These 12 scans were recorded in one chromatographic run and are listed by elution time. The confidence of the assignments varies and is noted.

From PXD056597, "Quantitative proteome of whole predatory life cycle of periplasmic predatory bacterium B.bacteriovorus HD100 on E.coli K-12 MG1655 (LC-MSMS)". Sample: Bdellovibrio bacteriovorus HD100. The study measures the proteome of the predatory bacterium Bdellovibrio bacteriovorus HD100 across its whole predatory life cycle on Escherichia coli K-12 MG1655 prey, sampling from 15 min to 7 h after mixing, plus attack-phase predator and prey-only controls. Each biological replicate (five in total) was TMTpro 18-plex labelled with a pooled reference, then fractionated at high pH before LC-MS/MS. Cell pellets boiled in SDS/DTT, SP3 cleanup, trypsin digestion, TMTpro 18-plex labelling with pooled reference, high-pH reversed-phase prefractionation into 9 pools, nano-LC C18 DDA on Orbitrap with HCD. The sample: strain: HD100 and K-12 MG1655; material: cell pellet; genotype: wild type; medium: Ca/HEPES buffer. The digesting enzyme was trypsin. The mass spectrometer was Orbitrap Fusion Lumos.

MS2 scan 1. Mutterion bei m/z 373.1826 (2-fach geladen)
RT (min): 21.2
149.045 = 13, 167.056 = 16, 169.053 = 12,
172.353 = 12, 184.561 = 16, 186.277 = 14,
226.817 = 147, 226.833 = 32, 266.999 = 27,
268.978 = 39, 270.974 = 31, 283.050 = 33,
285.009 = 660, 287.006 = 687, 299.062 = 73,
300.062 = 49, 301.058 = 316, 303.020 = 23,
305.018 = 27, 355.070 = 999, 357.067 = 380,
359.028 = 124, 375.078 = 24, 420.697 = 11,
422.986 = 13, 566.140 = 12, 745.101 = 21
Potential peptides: unidentified
Precursor neutral mass: 744.351 Da

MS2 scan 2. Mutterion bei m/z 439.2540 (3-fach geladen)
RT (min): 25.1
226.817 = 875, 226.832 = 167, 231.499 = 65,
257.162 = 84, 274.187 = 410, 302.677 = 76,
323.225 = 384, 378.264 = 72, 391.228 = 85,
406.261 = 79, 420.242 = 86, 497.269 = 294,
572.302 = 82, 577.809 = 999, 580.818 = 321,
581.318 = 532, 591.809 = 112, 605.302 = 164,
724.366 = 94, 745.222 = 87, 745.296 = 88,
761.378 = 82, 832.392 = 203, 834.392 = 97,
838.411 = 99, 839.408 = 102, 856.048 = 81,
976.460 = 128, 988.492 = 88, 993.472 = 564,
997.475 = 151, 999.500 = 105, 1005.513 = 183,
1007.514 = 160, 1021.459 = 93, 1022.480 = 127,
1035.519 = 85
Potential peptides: no confident match
Precursor neutral mass: 1314.740 Da

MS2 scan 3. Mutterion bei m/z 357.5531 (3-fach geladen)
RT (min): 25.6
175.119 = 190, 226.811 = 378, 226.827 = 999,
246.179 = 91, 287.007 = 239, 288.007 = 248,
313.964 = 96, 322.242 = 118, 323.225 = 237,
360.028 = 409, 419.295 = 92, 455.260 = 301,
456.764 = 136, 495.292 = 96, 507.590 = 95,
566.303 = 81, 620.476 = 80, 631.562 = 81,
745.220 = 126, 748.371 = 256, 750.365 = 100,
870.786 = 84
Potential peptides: not identified
Precursor neutral mass: 1069.637 Da

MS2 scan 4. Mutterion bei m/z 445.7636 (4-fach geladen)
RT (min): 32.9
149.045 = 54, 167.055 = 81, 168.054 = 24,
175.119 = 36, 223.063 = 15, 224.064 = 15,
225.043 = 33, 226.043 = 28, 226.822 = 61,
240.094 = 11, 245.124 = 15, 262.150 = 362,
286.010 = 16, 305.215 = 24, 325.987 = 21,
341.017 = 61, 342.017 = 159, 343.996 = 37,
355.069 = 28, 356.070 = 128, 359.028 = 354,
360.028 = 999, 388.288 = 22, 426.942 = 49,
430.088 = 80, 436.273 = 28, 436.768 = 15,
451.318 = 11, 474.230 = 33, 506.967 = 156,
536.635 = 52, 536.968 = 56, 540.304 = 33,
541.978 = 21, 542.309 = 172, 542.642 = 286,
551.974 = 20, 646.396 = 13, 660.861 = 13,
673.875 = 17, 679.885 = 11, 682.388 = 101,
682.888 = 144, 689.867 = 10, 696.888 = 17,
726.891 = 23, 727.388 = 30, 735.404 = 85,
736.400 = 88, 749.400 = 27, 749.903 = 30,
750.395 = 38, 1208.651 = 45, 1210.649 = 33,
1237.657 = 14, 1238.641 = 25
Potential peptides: unknown
Precursor neutral mass: 1779.025 Da

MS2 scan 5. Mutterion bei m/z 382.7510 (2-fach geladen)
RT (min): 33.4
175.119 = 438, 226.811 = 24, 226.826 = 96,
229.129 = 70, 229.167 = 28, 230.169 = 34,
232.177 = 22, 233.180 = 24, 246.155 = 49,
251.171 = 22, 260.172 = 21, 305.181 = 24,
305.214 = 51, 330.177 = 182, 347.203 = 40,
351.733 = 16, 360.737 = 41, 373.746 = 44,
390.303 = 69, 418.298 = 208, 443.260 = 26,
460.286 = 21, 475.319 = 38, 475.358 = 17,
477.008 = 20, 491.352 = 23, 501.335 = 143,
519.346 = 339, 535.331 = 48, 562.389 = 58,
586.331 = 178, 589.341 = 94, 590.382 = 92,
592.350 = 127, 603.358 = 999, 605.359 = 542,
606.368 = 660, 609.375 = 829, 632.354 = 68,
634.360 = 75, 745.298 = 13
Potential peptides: unidentified
Precursor neutral mass: 763.487 Da

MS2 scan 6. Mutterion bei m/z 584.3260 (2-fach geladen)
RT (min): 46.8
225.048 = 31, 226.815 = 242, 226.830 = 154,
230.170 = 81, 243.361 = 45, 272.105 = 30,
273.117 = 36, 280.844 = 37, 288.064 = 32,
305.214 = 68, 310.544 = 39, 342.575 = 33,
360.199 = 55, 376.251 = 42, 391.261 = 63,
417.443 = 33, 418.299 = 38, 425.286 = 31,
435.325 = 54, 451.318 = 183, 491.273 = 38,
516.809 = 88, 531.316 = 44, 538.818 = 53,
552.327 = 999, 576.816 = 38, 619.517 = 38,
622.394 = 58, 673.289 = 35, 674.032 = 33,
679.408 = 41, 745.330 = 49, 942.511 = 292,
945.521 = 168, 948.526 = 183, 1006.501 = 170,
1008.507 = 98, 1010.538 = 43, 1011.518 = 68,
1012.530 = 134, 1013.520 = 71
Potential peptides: unassigned
Precursor neutral mass: 1166.637 Da

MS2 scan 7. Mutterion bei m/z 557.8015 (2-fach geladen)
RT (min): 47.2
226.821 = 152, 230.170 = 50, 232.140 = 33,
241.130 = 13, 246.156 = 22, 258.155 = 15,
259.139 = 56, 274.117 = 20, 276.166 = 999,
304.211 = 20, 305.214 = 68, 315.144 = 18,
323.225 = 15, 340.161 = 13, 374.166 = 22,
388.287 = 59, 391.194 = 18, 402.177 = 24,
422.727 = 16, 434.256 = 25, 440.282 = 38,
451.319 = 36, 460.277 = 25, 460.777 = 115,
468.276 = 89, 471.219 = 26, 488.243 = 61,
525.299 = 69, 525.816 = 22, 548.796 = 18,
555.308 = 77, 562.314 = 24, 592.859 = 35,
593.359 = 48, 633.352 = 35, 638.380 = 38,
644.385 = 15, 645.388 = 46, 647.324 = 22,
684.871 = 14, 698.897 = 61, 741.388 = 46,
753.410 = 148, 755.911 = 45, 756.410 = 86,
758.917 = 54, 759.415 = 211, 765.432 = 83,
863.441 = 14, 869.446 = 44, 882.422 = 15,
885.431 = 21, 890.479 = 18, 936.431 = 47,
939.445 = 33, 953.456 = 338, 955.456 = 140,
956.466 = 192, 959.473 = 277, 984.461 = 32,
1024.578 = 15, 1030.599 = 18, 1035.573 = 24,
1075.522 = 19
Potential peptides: no reliable match
Precursor neutral mass: 1113.588 Da

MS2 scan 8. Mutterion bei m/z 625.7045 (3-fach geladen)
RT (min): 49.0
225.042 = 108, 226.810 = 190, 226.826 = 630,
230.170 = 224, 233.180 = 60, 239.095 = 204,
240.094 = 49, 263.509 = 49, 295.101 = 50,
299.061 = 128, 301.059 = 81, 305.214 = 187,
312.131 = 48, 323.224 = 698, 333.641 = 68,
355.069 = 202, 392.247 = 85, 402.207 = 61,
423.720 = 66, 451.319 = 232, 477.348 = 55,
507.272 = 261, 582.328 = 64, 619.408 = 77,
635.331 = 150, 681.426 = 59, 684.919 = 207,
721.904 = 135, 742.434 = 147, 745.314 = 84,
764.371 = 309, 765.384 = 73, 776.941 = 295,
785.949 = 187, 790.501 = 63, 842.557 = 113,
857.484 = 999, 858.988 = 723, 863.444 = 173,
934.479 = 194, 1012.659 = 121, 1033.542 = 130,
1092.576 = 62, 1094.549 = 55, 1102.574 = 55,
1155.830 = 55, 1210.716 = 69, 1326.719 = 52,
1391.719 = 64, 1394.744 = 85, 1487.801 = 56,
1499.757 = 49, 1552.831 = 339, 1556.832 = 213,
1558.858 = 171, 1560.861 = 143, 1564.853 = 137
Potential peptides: {"[TMTpro]-SNEDLEK[TMTpro]K[TMTpro]": "35%", "other": "65%"}
Precursor neutral mass: 1874.092 Da
Matched peaks:
- y1, 451.319
- cleaved tag, 305.214
- b5, 863.444
- b3, 635.331
- y7++, 742.434
- y3, 1012.659
- b1, 392.247

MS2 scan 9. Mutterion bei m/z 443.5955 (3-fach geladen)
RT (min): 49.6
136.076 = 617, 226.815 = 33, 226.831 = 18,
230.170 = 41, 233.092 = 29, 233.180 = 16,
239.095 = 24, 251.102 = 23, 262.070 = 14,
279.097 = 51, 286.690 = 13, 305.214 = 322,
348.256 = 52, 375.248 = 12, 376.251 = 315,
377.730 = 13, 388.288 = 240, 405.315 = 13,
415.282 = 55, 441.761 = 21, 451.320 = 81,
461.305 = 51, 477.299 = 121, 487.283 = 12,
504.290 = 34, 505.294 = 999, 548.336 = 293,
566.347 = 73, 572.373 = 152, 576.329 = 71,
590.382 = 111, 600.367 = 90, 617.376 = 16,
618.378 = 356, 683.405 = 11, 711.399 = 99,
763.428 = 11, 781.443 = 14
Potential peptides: no confident match
Precursor neutral mass: 1327.765 Da

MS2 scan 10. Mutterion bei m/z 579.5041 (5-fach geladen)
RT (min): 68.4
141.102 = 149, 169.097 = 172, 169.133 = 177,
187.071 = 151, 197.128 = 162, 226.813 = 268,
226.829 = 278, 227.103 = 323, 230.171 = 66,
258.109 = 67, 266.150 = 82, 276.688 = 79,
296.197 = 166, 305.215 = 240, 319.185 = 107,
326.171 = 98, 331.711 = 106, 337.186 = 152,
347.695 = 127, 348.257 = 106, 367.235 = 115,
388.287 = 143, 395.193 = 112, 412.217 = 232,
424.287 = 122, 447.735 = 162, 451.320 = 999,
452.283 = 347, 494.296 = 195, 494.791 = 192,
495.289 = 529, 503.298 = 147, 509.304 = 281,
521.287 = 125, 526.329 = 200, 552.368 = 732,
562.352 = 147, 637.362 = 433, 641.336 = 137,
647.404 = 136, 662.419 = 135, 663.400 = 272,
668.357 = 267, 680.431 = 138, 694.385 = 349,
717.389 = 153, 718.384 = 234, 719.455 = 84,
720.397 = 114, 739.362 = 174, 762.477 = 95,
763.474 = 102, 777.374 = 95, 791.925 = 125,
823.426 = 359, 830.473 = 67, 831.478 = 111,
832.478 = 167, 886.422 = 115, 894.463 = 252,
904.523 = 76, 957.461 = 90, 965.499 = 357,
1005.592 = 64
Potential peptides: no confident match
Precursor neutral mass: 2892.484 Da

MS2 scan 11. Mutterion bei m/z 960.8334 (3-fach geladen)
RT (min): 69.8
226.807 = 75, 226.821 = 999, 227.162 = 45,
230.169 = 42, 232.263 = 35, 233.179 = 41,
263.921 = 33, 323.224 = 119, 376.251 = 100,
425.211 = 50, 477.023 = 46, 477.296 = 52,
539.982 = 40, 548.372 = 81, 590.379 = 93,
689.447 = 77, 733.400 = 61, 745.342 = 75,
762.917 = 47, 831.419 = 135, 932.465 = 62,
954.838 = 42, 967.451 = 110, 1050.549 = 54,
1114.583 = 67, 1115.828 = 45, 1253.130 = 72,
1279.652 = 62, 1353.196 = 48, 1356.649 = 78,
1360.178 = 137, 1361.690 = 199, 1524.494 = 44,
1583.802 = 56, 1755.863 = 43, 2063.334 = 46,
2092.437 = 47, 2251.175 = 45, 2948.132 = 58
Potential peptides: no reliable match
Precursor neutral mass: 2879.478 Da

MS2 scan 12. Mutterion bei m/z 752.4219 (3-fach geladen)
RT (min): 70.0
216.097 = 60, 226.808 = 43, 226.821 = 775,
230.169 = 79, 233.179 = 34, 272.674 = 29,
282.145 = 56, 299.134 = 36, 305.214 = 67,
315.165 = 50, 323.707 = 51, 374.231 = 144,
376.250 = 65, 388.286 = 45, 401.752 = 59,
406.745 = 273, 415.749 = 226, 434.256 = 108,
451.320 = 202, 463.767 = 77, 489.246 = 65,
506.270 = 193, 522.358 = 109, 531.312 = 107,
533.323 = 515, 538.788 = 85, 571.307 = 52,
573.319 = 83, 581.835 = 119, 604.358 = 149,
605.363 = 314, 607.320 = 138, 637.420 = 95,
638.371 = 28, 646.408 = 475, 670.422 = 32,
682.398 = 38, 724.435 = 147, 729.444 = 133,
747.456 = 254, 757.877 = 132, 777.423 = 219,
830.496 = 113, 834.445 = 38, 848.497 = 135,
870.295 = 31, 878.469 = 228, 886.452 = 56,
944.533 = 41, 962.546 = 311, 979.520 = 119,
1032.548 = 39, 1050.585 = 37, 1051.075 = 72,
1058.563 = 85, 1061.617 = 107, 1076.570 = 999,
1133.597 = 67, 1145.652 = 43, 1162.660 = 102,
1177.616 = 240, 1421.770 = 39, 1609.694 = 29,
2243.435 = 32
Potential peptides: unassigned
Precursor neutral mass: 2254.244 Da